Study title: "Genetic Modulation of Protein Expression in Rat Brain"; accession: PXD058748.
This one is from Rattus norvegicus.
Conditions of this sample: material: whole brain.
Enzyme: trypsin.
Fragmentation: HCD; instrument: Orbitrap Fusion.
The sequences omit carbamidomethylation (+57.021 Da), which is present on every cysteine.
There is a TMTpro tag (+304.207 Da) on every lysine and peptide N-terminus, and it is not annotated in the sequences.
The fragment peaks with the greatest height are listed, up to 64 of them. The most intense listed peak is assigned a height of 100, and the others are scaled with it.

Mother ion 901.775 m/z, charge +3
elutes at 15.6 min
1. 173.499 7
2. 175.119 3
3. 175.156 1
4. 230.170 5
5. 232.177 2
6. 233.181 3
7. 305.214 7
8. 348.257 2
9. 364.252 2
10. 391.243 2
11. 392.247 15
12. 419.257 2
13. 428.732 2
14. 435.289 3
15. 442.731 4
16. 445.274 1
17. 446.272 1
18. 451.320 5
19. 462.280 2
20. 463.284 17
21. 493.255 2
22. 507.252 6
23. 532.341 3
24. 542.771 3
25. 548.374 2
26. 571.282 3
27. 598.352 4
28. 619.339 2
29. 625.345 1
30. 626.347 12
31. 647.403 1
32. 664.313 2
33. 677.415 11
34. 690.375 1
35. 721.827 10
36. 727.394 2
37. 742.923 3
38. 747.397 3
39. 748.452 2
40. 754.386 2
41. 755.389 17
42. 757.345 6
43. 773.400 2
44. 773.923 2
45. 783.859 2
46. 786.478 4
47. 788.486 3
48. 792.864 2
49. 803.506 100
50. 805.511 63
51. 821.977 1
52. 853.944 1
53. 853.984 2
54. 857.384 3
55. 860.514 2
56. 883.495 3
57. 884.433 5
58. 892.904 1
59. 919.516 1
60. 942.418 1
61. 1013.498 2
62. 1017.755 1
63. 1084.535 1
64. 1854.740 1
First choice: GQEAGHEAGGEDAAEANGAPEK (99%)
Modifications: only the fixed ones
Molecular formula: C99[13C]14H177N29[15N]4O43
Intensity explained: 19%
Cleavages seen: 16 of 21
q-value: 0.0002
Peak identities: {"677.415": "y3", "721.827": "b12^2+", "305.214": "cleaved tag", "757.345": "b13^2+", "507.252": "b7^2+", "451.320": "y1", "442.731": "b6^2+", "542.771": "b8^2+", "747.397": "b5", "571.282": "b9^2+", "857.384": "b15^2+", "664.313": "b11^2+", "792.864": "b14^2+", "619.339": "b3", "748.452": "y4", "783.859": "b14-H2O^2+", "1013.498": "b7", "690.375": "b4", "1084.535": "b8", "892.904": "b16^2+", "919.516": "y6"}